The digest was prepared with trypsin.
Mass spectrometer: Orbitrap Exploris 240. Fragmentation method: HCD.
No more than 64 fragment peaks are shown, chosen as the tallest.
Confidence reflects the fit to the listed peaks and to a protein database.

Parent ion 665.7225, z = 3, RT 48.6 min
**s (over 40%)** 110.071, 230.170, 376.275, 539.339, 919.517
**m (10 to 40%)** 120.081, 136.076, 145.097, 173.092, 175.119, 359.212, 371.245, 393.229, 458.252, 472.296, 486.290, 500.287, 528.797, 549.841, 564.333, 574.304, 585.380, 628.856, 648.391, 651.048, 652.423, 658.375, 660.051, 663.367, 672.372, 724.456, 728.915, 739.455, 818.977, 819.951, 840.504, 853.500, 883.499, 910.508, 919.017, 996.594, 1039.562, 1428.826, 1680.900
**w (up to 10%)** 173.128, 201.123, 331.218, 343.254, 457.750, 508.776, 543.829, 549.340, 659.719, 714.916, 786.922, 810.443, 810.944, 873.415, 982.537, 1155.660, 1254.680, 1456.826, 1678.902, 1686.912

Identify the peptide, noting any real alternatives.
(+229.16)-ELIREEGVTSLYK(+229.16)
Chance of being right: 99%

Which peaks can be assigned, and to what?
136.076 → imm Y
173.128 → int. VT-CO
201.123 → int. VT
230.170 → cleaved tag
331.218 → a1
359.212 → b1
371.245 → b4++
376.275 → y1
472.296 → b2
500.287 → b6++
528.797 → b7++
539.339 → y2
585.380 → b3
628.856 → b9++
652.423 → y3
659.719 → prec-H2O+++
660.051 → prec-NH3+++
663.367 → b10-H2O++
672.372 → b10++
724.456 → b4-NH3
728.915 → b11++
739.455 → y4
810.443 → b12++
810.944 → b12++ 13C
818.977 → y12++
840.504 → y5
853.500 → b5-NH3
982.537 → b6-NH3
996.594 → y7
1039.562 → b7-NH3
1155.660 → b8
1254.680 → y9
1428.826 → a11
1456.826 → b11

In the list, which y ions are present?
y1, y2, y3, y4, y5, y7, y9 and y12.

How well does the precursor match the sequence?
+0.1 ppm, based on a calculated m/z of 665.7224.

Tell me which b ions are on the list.
b1, b2, b3, b4, b6, b7, b8, b9, b10, b11 and b12.